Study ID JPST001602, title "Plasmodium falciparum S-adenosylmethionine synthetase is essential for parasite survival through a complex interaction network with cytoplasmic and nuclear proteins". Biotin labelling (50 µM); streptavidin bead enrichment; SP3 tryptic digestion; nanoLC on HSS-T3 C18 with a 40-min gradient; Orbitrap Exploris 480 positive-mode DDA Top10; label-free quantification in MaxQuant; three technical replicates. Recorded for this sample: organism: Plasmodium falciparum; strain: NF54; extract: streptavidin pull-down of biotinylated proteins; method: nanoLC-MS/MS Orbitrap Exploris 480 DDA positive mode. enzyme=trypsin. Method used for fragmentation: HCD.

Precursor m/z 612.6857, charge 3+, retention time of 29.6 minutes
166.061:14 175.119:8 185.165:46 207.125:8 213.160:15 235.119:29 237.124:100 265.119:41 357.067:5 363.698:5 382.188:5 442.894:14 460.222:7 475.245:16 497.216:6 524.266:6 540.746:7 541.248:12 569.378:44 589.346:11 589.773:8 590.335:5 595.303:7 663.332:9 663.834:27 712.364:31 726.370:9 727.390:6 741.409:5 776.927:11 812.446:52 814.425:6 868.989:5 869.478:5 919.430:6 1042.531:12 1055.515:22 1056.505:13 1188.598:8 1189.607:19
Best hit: VIAATNRPDTLDPALLR
Est. probability: 90%
Modifications: none | Calculated mass: 1835.0265 Da | Mass error: +4.8 ppm | Explained intensity: 28% | Backbone bonds with an ion: 6 of 16 | Measured neutral mass: 1835.035 Da
Fragment assignments: 812.446 [y15++]; 185.165 [a2]; 569.378 [y5]; 213.160 [b2]; 776.927 [y14++]; 175.119 [y1]; 868.989 [y16++]; 741.409 [y13++]